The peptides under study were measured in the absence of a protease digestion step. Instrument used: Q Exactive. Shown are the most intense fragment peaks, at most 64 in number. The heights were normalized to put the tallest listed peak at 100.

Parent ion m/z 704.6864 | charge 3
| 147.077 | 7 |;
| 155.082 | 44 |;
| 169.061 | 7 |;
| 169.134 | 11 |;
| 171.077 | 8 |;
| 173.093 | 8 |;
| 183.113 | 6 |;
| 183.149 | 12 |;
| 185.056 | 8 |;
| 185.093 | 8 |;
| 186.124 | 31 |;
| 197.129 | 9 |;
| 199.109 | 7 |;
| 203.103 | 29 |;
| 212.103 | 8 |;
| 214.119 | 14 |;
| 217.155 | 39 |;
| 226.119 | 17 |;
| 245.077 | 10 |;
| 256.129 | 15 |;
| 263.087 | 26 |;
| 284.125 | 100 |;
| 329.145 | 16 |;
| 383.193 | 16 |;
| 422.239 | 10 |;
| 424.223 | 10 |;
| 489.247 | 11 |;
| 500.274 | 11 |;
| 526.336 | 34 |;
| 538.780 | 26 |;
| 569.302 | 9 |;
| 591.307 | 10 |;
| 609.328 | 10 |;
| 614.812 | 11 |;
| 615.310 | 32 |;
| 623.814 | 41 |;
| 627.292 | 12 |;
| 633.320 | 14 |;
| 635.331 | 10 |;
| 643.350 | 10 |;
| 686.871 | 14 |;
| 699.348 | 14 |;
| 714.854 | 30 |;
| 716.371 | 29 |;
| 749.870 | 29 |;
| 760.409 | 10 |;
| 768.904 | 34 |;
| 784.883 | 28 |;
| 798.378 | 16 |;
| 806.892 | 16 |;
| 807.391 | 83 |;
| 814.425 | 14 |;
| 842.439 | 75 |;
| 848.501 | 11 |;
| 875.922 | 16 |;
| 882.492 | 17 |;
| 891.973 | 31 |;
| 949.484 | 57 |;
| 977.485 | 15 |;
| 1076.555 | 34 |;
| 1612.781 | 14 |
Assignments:
185.093	b2+
217.155	y2+
284.125	internal-PGE
383.193	internal-PGEV
489.247	b8++
500.274	y5+
538.780	b9++
623.814	b11-H2O++
749.870	b13++
798.378	b14-NH3++
806.892	b14++
814.425	b7+
977.485	b8+
1076.555	b9+
1612.781	b14+
Best hit: SPLEHHLYVTSYANPGEVV
Chance of being right: 90%
Other possibilities: none found
Mods: none; Theoretical neutral mass: 2111.0324 Da; Explained intensity: 30%; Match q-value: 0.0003; Organism: Mus musculus; Order taken from the database: S1-P2, L3-L7, T10-A13, P15-E17